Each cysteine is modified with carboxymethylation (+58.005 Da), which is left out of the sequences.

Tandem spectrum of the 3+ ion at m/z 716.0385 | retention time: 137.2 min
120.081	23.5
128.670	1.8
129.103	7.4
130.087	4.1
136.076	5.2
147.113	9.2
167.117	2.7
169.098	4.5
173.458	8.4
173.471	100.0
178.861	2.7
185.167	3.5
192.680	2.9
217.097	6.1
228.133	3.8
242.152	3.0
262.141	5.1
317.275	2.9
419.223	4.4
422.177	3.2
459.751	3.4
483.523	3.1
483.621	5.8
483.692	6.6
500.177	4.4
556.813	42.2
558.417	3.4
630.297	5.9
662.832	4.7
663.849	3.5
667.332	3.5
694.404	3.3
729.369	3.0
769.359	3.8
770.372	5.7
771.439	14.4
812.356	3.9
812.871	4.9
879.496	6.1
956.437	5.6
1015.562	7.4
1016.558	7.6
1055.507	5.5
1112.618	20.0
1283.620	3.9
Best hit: INCVAAVFSAPPFPAAIGSQK - 99%
Formula: C98H152N24O28S
Theoretical neutral mass: 2145.0929 Da
Error: +0.4 ppm
Matched intensity: 43%
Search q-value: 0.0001
Source protein: PH and SEC7 domain-containing protein 3 (PSD3, Q9NYI0)
Order not shown by the fragments: I1-N2, V4-A6, F8-A10, P14-I17, G18-Q20
Fragment assignments:
120.081	23.5 "Imm-F"
128.670	1.8 "?"
129.103	7.4 "y1-H2O"
130.087	4.1 "y1-NH3"
136.076	5.2 "?"
147.113	9.2 "y1"
167.117	2.7 "?"
169.098	4.5 "?"
173.458	8.4 "?"
173.471	100.0 "?"
178.861	2.7 "?"
185.167	3.5 "?"
192.680	2.9 "?"
217.097	6.1 "?"
228.133	3.8 "b2"
242.152	3.0 "internal VAA"
262.141	5.1 "?"
317.275	2.9 "?"
419.223	4.4 "y4"
422.177	3.2 "?"
459.751	3.4 "y9++"
483.523	3.1 "?"
483.621	5.8 "?"
483.692	6.6 "?"
500.177	4.4 "?"
556.813	42.2 "y11++"
558.417	3.4 "?"
630.297	5.9 "b6"
662.832	4.7 "?"
663.849	3.5 "?"
667.332	3.5 "?"
694.404	3.3 "?"
729.369	3.0 "b7"
769.359	3.8 "?"
770.372	5.7 "?"
771.439	14.4 "y8"
812.356	3.9 "?"
812.871	4.9 "?"
879.496	6.1 "y18++"
956.437	5.6 "?"
1015.562	7.4 "y10"
1016.558	7.6 "y10 iso1"
1055.507	5.5 "?"
1112.618	20.0 "y11"
1283.620	3.9 "?"

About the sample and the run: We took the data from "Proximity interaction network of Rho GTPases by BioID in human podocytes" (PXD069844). Sample source (organism): Homo sapiens. The sample: material: immortalized podocytes, streptavidin pulldown; treatment: BioID bait Cdc42; genotype: wild type. The sample was digested using trypsin. Source instrument: Orbitrap Fusion.